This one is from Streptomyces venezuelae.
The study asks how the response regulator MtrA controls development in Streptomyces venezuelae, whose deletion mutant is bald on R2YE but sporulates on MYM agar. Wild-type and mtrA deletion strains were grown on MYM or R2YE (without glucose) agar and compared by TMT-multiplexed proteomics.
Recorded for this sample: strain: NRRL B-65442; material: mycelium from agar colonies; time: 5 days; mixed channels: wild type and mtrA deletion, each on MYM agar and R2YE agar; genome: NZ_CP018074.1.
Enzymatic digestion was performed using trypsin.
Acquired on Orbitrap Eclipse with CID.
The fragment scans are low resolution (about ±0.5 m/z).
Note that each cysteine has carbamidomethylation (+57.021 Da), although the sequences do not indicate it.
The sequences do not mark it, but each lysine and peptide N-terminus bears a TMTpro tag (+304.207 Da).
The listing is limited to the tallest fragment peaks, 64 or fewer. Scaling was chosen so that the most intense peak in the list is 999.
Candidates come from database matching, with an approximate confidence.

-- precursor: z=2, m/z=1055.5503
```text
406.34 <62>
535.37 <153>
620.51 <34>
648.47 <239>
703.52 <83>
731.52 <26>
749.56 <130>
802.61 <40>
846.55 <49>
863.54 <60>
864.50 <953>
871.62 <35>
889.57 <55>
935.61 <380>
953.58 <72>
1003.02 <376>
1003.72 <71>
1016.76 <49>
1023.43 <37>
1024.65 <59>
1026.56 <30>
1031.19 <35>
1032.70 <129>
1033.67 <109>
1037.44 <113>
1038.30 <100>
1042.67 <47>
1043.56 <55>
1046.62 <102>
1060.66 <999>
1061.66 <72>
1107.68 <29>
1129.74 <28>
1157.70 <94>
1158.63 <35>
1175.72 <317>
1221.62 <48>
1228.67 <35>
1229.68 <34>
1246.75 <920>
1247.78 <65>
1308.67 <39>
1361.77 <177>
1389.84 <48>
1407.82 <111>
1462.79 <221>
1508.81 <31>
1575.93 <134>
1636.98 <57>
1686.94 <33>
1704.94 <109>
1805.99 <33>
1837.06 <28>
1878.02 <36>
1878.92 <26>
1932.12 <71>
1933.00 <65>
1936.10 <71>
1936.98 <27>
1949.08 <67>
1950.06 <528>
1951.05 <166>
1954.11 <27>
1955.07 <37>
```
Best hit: TELTDAN[+0.9840]GNSVTQTVVR
Chance of being right: 98%
Close rivals: none in contention
PTMs: deamidation on N7 | Chemical formula: C81[13C]7H149N23[15N]2O34 | Calculated monoisotopic mass: 2109.0874 Da | Backbone bonds with an ion: 15 of 16 | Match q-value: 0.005 | Order taken from the database: T14-V15
Matched peaks: 703.52 y(6) | 802.61 y(7) +V | 889.57 y(8) +S | 1003.72 y(9) +N | 1060.66 y(10) +G | 1175.72 y(11) +N[+0.9840] | 1246.75 y(12) +A | 1361.77 y(13) +D | 1462.79 y(14) +T | 1575.93 y(15) +L | 1704.94 y(16) +E | 406.34 b(1) +T | 535.37 b(2) +E | 648.47 b(3) +L | 749.56 b(4) +T | 864.50 b(5) +D | 935.61 b(6) +A | 1107.68 b(8) +N[+0.9840]G | 1221.62 b(9) +N | 1308.67 b(10) +S | 1407.82 b(11) +V | 1508.81 b(12) +T | 1636.98 b(13) +Q | 1837.06 b(15) +TV | 1936.10 b(16) +V | 871.62 y(8)-H2O | 1042.67 y(10)-H2O | 1043.56 y(10)-NH3 | 1157.70 y(11)-H2O | 1228.67 y(12)-H2O | 1686.94 y(16)-H2O | 731.52 b(4)-H2O | 846.55 b(5)-H2O | 1032.70 b(7)-H2O | 1389.84 b(11)-H2O | 620.51 a(3) | 1046.62 p-H2O(2+) | 1061.66 y(10)+i | 1247.78 y(12)+i | 1936.98 b(16)+i